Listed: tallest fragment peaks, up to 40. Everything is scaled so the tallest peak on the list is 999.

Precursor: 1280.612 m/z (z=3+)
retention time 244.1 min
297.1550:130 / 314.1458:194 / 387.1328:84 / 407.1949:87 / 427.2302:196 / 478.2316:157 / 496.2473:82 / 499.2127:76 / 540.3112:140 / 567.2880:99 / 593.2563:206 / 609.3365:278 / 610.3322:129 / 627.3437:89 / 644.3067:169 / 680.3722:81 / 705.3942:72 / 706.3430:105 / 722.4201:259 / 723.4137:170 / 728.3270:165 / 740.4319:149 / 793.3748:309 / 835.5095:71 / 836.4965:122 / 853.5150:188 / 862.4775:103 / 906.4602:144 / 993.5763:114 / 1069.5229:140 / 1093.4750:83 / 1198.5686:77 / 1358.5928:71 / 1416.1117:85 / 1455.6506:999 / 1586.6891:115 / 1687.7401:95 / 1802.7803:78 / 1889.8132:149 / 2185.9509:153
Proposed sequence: NAQLLSLISAPSTMLNPAQSDTMPC(cam)EYLSLDAMEK
Estimated probability: 0.99
Formula: C163H267N41O57S4; Matched intensity: 87%; Bond coverage: 21 of 34; Species: Homo sapiens; Residues the ladder does not order: N1-Q3, S9-N16, P17-Q19, M33-K35
Ion assignments: 297.1550 int PAQ, 314.1458 b3, 387.1328 int PC(cam)E, 407.1949 y3, 427.2302 b4, 478.2316 y4, 499.2127 int PAQSD, 540.3112 b5, 593.2563 y5, 609.3365 b6-H2O, 627.3437 b6, 644.3067 int PSTMLN, 706.3430 y6, 722.4201 b7-H2O, 728.3270 y12(2+), 740.4319 b7, 793.3748 y7, 835.5095 b8-H2O, 836.4965 b8-NH3, 853.5150 b8, 906.4602 y8, 993.5763 b10-H2O, 1069.5229 y9, 1093.4750 y19(2+), 1198.5686 y10, 1358.5928 y11, 1455.6506 y12, 1586.6891 y13, 1687.7401 y14, 1802.7803 y15, 1889.8132 y16, 2185.9509 y19

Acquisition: Organism of origin: Homo sapiens. Proteins were subjected to digestion with trypsin. Method used for fragmentation: HCD.